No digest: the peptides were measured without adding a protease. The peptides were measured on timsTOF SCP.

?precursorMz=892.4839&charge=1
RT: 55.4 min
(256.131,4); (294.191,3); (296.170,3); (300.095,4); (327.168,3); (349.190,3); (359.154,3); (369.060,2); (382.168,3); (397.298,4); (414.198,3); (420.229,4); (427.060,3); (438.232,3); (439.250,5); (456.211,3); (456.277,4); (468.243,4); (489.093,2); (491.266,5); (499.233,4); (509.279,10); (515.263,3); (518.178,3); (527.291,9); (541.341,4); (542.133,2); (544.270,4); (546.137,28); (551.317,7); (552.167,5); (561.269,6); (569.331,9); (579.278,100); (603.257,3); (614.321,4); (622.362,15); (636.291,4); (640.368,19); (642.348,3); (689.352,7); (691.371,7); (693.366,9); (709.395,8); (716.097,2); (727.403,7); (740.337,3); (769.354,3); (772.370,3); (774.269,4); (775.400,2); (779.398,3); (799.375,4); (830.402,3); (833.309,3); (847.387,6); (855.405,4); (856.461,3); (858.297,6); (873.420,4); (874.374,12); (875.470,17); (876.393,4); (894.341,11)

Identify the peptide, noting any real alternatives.
ISLPSAASF (confidence 0.99)

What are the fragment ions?
579.278	y6
779.398	y8
569.331	b6
640.368	b7
727.403	b8
561.269	y6-H2O
551.317	b6-H2O
622.362	b7-H2O
709.395	b8-H2O
541.341	a6
256.131	PSA internal
327.168	PSAA internal
414.198	PSAAS internal

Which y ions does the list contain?
y6 and y8.